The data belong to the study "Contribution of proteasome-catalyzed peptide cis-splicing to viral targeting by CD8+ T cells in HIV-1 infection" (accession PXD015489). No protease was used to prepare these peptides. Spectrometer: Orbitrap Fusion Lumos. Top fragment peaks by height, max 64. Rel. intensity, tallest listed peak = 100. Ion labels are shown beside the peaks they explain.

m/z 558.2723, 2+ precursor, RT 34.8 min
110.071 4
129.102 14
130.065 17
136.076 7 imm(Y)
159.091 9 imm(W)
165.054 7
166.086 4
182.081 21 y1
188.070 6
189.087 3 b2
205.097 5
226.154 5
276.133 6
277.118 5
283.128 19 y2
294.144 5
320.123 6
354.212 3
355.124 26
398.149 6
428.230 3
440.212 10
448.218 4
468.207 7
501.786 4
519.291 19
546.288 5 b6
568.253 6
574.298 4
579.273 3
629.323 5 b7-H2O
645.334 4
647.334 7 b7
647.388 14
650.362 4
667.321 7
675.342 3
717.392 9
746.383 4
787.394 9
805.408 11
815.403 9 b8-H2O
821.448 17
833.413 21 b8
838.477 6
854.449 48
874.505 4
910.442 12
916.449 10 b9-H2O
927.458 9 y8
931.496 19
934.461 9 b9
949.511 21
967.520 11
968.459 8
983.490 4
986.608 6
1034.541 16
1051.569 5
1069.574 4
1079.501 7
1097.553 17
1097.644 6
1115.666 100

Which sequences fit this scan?
STAKSATWTY, probability 99%
Likely also present: MEHGIVKDW (2+), giving y1 205.097, y2 320.123, b3 398.149, y3 448.218, b5 568.253, b6 667.321, y6 717.392, y7 854.449, b8 910.442, y8 983.490